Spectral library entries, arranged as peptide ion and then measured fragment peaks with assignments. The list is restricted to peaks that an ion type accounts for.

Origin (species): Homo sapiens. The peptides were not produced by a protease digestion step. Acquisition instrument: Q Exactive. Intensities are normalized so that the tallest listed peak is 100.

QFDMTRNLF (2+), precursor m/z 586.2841
120.079:41.6 Imm-F;
166.086:15.4 y1;
200.141:3.9 int. NL-CO;
228.135:2.5 int. NL;
248.139:15.1 a2;
258.122:6.9 b2-H2O;
259.107:6.6 b2-NH3;
263.104:3.8 int. FD;
279.171:6.8 y2;
373.150:5.9 b3-H2O;
374.135:10.0 b3-NH3;
494.740:10.3 b8-H2O++;
495.230:5.9 b8-NH3++;
503.744:7.4 b8++;
549.313:7.7 y4;
650.360:39.4 y5;
762.324:8.3 b6-NH3;
781.406:32.7 y6;
875.386:19.3 b7-H2O;
876.366:53.2 b7-NH3;
896.427:100.0 y7;
989.454:12.7 b8-NH3;
1043.498:22.3 y8
Reliability: almost certain, 99%

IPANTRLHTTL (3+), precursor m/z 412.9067
132.102:7.3 y1;
183.149:2.8 a2;
233.149:7.9 y2;
452.256:3.0 b8++;
471.258:3.5 y4;
504.787:4.6 y9-H2O++;
540.293:4.5 int. PANTR;
653.374:5.7 b6;
841.488:3.5 y7;
955.543:13.2 y8;
1026.571:27.9 y9;
1087.598:20.7 b10-H2O;
1105.610:55.9 b10;
1123.623:100.0 y10
Reliability: almost certain, 99%